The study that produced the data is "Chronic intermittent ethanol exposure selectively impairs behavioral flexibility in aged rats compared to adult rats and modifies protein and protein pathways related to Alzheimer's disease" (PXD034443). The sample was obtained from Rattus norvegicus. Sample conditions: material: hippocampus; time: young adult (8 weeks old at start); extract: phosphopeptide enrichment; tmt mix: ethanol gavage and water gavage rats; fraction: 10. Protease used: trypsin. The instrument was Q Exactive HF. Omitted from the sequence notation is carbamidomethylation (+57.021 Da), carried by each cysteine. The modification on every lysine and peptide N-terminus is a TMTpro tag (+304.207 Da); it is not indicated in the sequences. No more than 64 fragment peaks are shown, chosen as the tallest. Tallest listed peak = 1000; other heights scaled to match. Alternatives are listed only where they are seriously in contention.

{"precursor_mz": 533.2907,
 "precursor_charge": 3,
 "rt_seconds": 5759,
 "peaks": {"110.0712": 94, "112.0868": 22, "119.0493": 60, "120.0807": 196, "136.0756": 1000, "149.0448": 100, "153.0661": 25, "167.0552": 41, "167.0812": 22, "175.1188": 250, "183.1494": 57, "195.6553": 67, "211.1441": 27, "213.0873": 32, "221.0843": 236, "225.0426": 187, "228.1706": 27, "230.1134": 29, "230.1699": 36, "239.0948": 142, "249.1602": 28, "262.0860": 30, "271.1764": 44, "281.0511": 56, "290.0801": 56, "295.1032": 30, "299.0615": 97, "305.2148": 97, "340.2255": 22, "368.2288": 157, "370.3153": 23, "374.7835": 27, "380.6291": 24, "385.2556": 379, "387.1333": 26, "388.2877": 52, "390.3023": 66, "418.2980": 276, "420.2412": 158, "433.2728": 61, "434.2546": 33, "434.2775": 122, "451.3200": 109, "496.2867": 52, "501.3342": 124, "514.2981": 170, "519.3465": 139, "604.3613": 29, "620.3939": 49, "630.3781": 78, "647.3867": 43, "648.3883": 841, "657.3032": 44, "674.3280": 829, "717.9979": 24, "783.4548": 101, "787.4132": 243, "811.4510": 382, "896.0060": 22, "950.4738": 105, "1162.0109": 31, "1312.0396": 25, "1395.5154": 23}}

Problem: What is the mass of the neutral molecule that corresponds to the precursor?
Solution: M = (m/z − 1.00728) × 3 = 1596.850 Da.

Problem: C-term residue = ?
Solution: R, that is, arginine.

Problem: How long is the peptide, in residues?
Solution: 10 residues in total.

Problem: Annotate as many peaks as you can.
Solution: 175.12 y1 +R, 385.26 y3 +PL, 514.30 y4 +E, 674.33 y5 +C, 787.41 y6 +L, 950.47 y7 +Y, 418.30 b1 +I, 519.35 b2 +T, 648.39 b3 +E, 811.45 b4 +Y, 271.18 y2-NH3, 368.23 y3-NH3, 496.29 y4-H2O, 657.30 y5-NH3, 501.33 b2-H2O, 630.38 b3-H2O, 390.30 a1, 620.39 a3, 783.45 a4, 183.15 PL-CO internal, 211.14 PL internal, 262.09 CE-CO internal, 290.08 CE internal, 387.13 CEP internal, 112.09 imm. R-NH3, 136.08 imm. Y, 305.21 tag ion

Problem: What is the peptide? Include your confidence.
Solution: ITEYLCEPLR - 99%

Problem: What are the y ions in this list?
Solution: y1, y3, y4, y5, y6 and y7.